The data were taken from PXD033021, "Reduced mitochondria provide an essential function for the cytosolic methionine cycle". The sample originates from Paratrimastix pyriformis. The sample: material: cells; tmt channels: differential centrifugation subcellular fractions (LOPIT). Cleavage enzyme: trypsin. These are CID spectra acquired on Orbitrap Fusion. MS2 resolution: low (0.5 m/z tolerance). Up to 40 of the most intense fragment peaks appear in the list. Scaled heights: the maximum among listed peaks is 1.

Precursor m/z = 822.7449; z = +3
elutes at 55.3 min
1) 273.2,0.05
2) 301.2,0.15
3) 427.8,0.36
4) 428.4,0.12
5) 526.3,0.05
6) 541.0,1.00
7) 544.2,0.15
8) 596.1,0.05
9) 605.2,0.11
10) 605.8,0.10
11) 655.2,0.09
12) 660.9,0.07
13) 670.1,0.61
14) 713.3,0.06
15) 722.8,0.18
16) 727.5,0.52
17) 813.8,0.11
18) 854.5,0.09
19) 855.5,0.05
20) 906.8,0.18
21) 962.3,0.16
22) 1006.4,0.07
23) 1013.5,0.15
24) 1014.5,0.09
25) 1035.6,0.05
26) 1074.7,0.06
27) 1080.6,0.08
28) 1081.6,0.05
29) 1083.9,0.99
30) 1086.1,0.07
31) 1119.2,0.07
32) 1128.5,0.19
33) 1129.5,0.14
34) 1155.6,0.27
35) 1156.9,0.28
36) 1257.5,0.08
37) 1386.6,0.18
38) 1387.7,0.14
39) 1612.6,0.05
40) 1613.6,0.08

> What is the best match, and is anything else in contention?
[TMT6plex]-APGAEGEGDDEEPEPGRPAK[TMT6plex]
ID confidence: secure, 99%

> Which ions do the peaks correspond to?
* 541.0 = y8++
* 1083.9 = y19++
* 670.1 = y10++
* 727.5 = y11++
* 427.8 = y6++
* 1128.5 = b10+
* 906.8 = y15++
* 722.8 = y19+++
* 1386.6 = b12+
* 962.3 = b17++ or y16-H2O++
* 1013.5 = b9+
* 301.2 = b1+
* 544.2 = y3+
* 1387.7 = b12+ isotope
* 1129.5 = b10+ isotope
* 813.8 = y13++
* 605.8 = y9++
* 854.5 = y6+
* 1014.5 = b9+ isotope
* 655.2 = b5+
* 1257.5 = b11+
* 1080.6 = y8+
* 660.9 = y10-H2O++
* 1006.4 = y17++
* 1074.7 = y19-H2O++
* 526.3 = b4+
* 1612.6 = b14+
* 273.2 = a1+
* 1081.6 = y8+ isotope

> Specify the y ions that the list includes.
y3, y6, y8, y9, y10, y11, y13, y15, y17 and y19.

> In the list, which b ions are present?
b1, b4, b5, b9, b10, b11, b12 and b14.

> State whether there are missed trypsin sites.
It has none.

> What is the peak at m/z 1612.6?
Ion: b14+. m/z: 1612.6. Corresponds to the first 14 residues (APGAEGEGDDEEPE), charge 1+.